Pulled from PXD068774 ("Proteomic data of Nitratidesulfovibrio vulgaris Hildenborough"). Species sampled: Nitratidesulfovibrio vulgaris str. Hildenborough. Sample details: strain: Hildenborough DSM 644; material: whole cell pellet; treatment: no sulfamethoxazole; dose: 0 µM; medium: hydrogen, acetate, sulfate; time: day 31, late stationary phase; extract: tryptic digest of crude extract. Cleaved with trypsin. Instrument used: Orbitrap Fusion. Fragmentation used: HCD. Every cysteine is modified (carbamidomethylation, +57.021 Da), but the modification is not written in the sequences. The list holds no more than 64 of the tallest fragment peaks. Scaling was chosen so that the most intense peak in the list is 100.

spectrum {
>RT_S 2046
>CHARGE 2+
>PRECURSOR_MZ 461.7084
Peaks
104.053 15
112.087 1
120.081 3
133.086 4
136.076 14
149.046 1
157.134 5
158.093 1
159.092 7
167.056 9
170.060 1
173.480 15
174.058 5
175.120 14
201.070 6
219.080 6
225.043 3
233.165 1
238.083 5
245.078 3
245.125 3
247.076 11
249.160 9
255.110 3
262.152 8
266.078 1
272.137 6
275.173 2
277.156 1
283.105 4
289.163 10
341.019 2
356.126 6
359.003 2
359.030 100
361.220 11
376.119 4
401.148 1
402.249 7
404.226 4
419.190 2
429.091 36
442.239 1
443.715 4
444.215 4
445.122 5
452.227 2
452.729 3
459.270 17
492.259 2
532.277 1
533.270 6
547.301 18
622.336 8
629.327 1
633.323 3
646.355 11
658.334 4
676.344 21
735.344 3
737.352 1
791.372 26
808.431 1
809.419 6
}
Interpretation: MDEWVSR [firm, 99%]
PTMs: none; Molecular formula: C39H59N11O13S; Precursor mass error: +0.9 ppm; Cleavages seen: 6 of 6; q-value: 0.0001; Source protein: YicC family protein (DVU_0898, Q72DN1); Position in protein: 165-171; Protein's organism: Nitratidesulfovibrio vulgaris; Order not shown by the fragments: none
What each peak is:
- immonium M, 104.05
- immonium R-17, 112.09
- y(1)-17, 158.09
- immonium W, 159.09
- y(1), 175.12
- a(2), 219.08
- y(2)-17, 245.13
- b(2), 247.08
- y(2), 262.15
- y(3), 361.22
- b(3), 376.12
- y(4), 547.30
- y(5)-18, 658.33
- y(5), 676.34
- y(6), 791.37